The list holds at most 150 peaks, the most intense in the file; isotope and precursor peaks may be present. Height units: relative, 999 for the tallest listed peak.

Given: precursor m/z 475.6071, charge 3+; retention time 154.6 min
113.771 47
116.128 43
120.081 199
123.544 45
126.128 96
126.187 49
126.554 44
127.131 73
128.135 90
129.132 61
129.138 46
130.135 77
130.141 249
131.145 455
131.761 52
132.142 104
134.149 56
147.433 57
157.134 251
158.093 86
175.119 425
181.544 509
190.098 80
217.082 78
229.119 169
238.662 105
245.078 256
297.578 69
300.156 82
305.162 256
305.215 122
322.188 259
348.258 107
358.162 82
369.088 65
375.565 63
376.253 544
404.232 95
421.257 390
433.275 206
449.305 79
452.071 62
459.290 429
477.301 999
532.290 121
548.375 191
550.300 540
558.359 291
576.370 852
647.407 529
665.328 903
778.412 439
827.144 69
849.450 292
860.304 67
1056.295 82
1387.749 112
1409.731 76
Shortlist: {"(+304.21)-ATVALDEVFR": 0.99}
Modified residues: a TMTpro tag on the N-terminus | Calculated monoisotopic mass: 1423.7996 Da | Precursor mass error: -0.1 ppm | Bond coverage: 9 of 9 | Protein match: Rab11 family-interacting protein 5 (Rab11fip5, Q8R361) | Protein positions: 127-136 | Species: Mus musculus | Precursor neutral mass: 1423.799 Da
Matched peaks: 120.081 = imm. F, 126.128 = tag reporter, 127.131 = tag reporter, 128.135 = tag reporter, 129.132 = tag reporter, 129.138 = tag reporter, 130.135 = tag reporter, 130.141 = tag reporter, 131.145 = tag reporter, 132.142 = tag reporter, 134.149 = tag reporter, 158.093 = y(1)-NH3, 175.119 = y(1), 217.082 = int(DE-CO), 229.119 = int(LD), 245.078 = int(DE), 300.156 = int(ALD), 305.162 = y(2)-NH3, 305.215 = whole tag, 322.188 = y(2), 348.258 = a(1), 358.162 = int(LDE), 376.253 = b(1), 404.232 = y(3)-NH3, 421.257 = y(3), 449.305 = a(2), 459.290 = b(2)-H2O, 477.301 = b(2), 532.290 = y(4)-H2O, 548.375 = a(3), 550.300 = y(4), 558.359 = b(3)-H2O, 576.370 = b(3), 647.407 = b(4), 665.328 = y(5), 778.412 = y(6), 849.450 = y(7)

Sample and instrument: Species sampled: Mus musculus. Sample details: strain: Ts65Dn x B6C3F1 offspring; material: cerebral cortex synaptic fraction; extract: Triton-insoluble synaptic fraction. Enzyme: trypsin. Tandem mass spectra were obtained on Orbitrap Fusion.